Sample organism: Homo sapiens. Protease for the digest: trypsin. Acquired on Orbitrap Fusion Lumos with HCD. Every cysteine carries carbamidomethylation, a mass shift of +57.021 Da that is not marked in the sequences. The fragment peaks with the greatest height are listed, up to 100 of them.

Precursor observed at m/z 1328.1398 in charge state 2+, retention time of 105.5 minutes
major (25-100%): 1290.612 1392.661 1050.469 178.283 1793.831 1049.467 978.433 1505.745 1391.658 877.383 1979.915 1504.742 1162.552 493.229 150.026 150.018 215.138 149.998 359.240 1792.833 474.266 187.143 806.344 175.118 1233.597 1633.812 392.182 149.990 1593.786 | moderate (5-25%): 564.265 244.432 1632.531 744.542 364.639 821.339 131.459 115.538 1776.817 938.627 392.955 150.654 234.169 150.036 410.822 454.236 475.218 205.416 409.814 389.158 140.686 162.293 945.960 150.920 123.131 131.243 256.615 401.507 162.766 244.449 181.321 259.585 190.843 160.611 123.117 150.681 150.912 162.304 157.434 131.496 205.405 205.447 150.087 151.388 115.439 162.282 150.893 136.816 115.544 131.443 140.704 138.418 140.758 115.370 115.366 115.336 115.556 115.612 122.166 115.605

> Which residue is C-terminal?
Residue: arginine (R).

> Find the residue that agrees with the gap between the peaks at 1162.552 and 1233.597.
The gap is 71.045, which matches alanine (A), residue mass 71.037.

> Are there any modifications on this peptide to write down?
None to report.

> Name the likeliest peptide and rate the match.
TIYDIAWCQLTGALATACGDDAIR, 0.90

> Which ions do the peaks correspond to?
y13 1290.612
y10 isotope 1050.469
y17 isotope 1793.831
y10 1049.467
y9 978.433
y15 isotope 1505.745
y14 1391.658
y8 877.383
y15 1504.742
y11 1162.552
b4 493.229
b2 215.138
y3 359.240
y17 1792.833
y4 474.266
a2 187.143
y7 806.344
y1 175.118
y12 1233.597
int(IYD) 392.182
b4-H2O 475.218

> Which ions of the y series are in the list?
y1, y3, y4, y7, y8, y9, y10, y11, y12, y13, y14, y15 and y17.

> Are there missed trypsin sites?
No.

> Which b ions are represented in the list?
b2 and b4.